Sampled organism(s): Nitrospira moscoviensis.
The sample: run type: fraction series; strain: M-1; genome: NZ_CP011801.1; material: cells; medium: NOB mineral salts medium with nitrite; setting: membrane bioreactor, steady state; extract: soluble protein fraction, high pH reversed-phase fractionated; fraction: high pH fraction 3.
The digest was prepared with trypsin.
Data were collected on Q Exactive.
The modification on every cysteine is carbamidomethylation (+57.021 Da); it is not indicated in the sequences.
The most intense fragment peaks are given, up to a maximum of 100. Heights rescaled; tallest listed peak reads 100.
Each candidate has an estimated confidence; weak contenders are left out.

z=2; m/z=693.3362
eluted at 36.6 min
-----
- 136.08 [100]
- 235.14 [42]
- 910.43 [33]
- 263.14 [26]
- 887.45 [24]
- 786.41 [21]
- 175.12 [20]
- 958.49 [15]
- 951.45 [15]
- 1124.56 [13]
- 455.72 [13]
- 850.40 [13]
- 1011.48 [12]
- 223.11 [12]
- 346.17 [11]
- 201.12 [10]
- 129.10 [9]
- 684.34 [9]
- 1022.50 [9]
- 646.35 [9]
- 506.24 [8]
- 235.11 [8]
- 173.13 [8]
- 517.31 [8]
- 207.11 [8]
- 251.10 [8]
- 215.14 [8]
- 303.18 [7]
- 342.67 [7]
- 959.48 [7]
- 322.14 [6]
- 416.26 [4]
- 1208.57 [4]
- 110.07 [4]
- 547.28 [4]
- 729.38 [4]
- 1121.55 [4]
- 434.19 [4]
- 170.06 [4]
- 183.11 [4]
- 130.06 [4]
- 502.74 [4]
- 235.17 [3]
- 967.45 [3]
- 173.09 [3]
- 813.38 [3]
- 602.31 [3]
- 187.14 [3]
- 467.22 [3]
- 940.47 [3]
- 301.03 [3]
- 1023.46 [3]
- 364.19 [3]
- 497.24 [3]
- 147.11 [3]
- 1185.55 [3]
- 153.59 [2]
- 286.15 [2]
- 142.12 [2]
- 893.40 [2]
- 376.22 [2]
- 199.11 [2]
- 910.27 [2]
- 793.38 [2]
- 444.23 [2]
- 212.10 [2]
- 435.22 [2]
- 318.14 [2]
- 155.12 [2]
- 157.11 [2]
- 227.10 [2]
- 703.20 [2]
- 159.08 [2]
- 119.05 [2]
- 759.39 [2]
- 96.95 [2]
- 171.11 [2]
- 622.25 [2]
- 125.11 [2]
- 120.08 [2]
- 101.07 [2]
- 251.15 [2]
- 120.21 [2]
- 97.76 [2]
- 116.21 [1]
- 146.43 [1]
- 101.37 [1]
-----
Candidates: {"LSYATGM[Oxidation]ETIQR": "very high, 99%"}
Explained intensity: 50%
Bonds covered: 10 of 11
From protein: Aminotransferase (aspC, A0A0K2GBZ8)
Location: 373-384
Species: Nitrospira moscoviensis
Order not shown by the fragments: L1-S2
Ions assigned:
* 175.12 = y1+
* 303.18 = y2+
* 416.26 = y3+
* 517.31 = y4+
* 646.35 = y5+
* 793.38 = y6+
* 850.40 = y7+
* 951.45 = y8+
* 1022.50 = y9+
* 1185.55 = y10+
* 201.12 = b2+
* 364.19 = b3+
* 435.22 = b4+
* 157.11 = y1-H2O+
* 286.15 = y2-NH3+
* 786.41 = y7-CH4SO+
* 887.45 = y8-CH4SO+
* 467.22 = y8-H2O++
* 958.49 = y9-CH4SO+
* 502.74 = y9-H2O++
* 1121.55 = y10-CH4SO+
* 183.11 = b2-H2O+
* 346.17 = b3-H2O+
* 173.13 = a2+
* 684.34 = precursor-H2O++
* 322.14 = int. SYA
* 101.07 = imm. Q
* 136.08 = imm. Y